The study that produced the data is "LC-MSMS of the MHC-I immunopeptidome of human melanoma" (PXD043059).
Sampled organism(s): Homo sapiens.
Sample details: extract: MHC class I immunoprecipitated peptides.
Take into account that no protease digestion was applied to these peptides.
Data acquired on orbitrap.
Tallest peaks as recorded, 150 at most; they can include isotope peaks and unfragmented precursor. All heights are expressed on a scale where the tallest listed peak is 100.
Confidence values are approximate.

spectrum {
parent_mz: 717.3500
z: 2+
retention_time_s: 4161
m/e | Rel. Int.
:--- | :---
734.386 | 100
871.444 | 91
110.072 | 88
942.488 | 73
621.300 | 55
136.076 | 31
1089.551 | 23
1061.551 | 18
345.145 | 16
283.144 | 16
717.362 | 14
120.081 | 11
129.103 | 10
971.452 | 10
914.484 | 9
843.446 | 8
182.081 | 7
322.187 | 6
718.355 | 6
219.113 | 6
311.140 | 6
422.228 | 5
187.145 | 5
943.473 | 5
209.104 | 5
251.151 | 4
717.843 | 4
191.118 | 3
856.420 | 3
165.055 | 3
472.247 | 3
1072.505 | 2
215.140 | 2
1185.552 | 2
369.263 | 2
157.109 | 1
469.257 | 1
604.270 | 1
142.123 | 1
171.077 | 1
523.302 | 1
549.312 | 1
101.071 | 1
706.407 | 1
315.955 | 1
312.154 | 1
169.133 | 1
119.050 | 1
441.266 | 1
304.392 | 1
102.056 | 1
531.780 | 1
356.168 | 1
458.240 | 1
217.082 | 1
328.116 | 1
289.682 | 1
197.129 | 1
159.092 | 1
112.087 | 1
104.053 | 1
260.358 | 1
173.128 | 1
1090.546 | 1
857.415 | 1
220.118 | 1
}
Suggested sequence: RVYSDLHAFYY - near certain
Modified residues: none
Molecular formula: C69H92N16O18
Monoisotopic mass: 1432.6776 Da
Error: +5.5 ppm
Share of listed intensity explained: 85%
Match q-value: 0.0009
Protein: Glycoprotein endo-alpha-1,2-mannosidase-like protein (MANEAL, Q5VSG8)
Position in protein: 100-110
Neutral mass: 1432.685 Da
Order not shown by the fragments: R1-D5
Ion assignments: 734.386 is b6+ | 871.444 is b7+ | 110.072 is H immonium | 942.488 is b8+ | 621.300 is b5+ | 136.076 is Y immonium | 1089.551 is b9+ | 1061.551 is a9+ | 345.145 is y2+ | 283.144 is internal-FY-CO | 120.081 is F immonium | 914.484 is a8+ | 843.446 is a7+ | 182.081 is y1+ | 322.187 is internal-LHA | 219.113 is internal-AF | 311.140 is internal-FY | 209.104 is internal-HA | 251.151 is internal-LH | 191.118 is internal-AF-CO | 469.257 is internal-LHAF | 604.270 is b5-NH3+ | 112.087 is R-NH3 immonium | 1090.546 is b9+ iso1 | 220.118 is internal-AF iso1